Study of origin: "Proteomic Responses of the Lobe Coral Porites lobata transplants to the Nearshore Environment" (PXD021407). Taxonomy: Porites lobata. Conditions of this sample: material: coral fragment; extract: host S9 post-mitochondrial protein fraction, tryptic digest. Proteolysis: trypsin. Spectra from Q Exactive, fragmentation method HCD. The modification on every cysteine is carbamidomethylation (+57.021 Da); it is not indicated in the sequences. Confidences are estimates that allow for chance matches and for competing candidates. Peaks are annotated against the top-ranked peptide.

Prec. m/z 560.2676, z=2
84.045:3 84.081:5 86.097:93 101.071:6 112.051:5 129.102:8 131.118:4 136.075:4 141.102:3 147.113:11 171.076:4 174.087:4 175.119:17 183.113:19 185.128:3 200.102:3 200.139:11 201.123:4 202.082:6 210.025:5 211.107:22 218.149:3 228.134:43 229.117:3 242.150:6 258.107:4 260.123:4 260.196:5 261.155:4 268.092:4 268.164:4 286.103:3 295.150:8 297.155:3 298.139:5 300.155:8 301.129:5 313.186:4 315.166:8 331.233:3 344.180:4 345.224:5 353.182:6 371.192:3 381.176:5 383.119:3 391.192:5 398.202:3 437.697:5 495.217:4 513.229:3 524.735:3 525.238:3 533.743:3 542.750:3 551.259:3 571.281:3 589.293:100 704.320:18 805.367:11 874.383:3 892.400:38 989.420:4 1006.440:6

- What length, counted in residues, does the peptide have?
  Residues: 10.

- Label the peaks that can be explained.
  84.045	E-H2O immonium
86.097	L/I immonium
174.087	internal-NS-CO
175.119	y1
200.139	a2
202.082	internal-NS
211.107	b2-NH3
228.134	b2
295.150	y5^2
297.155	b3-H2O
298.139	b3-NH3
315.166	b3
391.192	y3
398.202	b4-H2O
437.697	y8-H2O^2
495.217	y9-NH3^2
513.229	b5-H2O
551.259	prec-H2O^2
571.281	y5-H2O
589.293	y5
704.320	y6
805.367	y7
874.383	y8-H2O
892.400	y8
989.420	y9-NH3
1006.440	y9

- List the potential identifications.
  * LNSTDPTSER - confident, 99%